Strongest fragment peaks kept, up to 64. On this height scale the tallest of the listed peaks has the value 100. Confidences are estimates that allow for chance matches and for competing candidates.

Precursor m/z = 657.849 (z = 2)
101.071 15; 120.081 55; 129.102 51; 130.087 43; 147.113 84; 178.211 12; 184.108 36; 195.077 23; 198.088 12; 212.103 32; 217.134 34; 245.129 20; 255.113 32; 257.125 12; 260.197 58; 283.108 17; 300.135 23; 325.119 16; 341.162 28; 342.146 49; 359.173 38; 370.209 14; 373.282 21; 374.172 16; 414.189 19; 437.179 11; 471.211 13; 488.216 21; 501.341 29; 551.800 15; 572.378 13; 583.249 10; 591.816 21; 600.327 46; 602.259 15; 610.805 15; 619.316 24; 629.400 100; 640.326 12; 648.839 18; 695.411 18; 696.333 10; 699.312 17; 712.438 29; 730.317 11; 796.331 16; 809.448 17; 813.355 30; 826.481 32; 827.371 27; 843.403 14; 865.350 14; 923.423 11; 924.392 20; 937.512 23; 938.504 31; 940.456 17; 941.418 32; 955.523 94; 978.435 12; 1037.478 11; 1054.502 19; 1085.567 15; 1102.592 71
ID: [+42.0106]-VAFN[+0.9840]N[+0.9840]HSKIIK
Confidence in the match: probable
Mods: acetylation on the N-terminus, deamidation on N4 and deamidation on N5
Chemical formula: C60H95N15O18
Share of listed intensity explained: 34%
Order not fixed by the main ion series: V1-A2, N4-K8
Interpreted peaks:
147.113  y1 +K
260.197  y2 +I
373.282  y3 +I
955.523  y8
1102.592  y9 +F
551.800  y9(2+)
129.102  y1-H2O
130.087  y1-NH3
937.512  y8-H2O
938.504  y8-NH3
1085.567  y9-NH3
796.331  b7-H2O
120.081  immonium F

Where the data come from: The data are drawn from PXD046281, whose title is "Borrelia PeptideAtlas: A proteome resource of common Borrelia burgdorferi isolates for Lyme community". In terms of species, the sample is from Borreliella burgdorferi. The sample: run type: fraction series; strain: B31-5A4; extract: total proteome, high pH reversed-phase fractionation; fraction: fraction 1.